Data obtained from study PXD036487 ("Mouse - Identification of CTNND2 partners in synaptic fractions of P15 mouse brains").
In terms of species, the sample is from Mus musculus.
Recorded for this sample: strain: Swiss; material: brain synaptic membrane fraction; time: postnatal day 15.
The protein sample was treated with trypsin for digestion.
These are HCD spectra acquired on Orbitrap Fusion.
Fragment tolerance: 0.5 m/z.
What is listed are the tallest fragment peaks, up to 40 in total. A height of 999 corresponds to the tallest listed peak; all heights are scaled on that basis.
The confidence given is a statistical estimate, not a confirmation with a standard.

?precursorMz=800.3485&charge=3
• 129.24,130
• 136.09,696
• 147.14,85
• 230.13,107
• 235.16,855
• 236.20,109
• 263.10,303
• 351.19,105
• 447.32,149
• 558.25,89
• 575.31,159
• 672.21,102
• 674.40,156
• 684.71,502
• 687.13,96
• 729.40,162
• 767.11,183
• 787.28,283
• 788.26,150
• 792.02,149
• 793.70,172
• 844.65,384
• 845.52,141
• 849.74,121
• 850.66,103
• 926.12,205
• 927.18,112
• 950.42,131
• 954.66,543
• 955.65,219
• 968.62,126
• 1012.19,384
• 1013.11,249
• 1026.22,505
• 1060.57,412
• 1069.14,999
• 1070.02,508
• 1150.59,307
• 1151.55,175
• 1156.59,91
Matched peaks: imm(Y) = 136.09, y1 = 147.14, a2 = 235.16, b2 = 263.10, y4 = 447.32, y5-NH3 = 558.25, y5 = 575.31, y11^2 = 672.21, y6 = 674.40, y12^2 = 729.40, y13^2 or y7 = 787.28, y14^2 = 844.65, y15^2 = 926.12, y8 = 950.42, y16^2 = 954.66, y17^2 = 1012.19, y18^2 = 1069.14, y19^2 = 1150.59
Plausible peptides:
1. VYNDGYDDDNYDYIVKNGEK - 0.99
Formula: C105H147N25O40; Calculated mass: 2398.0237 Da; Mass error: -0.0 ppm; Cleavages seen: 13 of 19; Organism: Mus musculus; Order not fixed by the main ion series: N10-D12, Y13-I14, N17-E19